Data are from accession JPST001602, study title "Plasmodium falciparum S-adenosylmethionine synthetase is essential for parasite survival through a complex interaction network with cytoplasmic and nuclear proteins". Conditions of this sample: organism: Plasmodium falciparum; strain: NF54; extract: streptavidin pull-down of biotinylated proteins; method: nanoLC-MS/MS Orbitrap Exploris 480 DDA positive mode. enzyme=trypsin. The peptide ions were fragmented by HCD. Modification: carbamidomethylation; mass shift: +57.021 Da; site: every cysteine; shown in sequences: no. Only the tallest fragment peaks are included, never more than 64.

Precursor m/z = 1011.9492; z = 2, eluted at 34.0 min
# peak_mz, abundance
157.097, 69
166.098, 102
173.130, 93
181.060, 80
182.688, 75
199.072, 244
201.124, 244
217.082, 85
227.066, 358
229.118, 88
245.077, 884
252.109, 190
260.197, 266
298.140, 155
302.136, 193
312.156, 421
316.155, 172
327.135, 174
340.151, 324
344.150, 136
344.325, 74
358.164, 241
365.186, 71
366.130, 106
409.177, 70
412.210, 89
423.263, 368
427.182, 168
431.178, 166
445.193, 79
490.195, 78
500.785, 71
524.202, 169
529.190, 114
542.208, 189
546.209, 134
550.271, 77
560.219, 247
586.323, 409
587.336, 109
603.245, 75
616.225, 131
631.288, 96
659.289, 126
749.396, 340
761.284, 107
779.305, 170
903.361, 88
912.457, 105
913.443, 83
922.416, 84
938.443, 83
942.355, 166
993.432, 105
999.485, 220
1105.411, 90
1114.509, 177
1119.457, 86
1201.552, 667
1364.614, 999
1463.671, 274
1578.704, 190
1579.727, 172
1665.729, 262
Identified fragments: 260.20 [y2 +LK] | 423.26 [y3 +Y] | 586.32 [y4 +Y] | 749.40 [y5 +Y] | 912.46 [y6 +Y] | 999.49 [y7 +S] | 1114.51 [y8 +D] | 1201.55 [y9 +S] | 1364.61 [y10 +Y] | 1463.67 [y11 +V] | 1578.70 [y12 +D] | 1665.73 [y13 +S] | 245.08 [b2 +ED] | 358.16 [b3 +I] | 445.19 [b4 +S] | 560.22 [b5 +D] | 659.29 [b6 +V] | 227.07 [b2-H2O] | 340.15 [b3-H2O] | 427.18 [b4-H2O] | 542.21 [b5-H2O] | 217.08 [a2] | 173.13 [internal IS-CO] | 201.12 [internal IS] | 229.12 [internal DI] | 302.14 [internal SDV] | 327.14 [internal YY] | 366.13 [internal YSD] | 431.18 [internal DISD] | 490.20 [internal YYY] | 529.19 [internal DSYY]
Candidate peptides:
1) EDISDVYSDSYYYYLK [99%]
Modified residues: none
Chemical formula: C94H127N17O33
Calculated mass: 2021.8782 Da
Error: +2.8 ppm
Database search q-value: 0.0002
Residues whose order the peaks leave open: E1-D2, L15-K16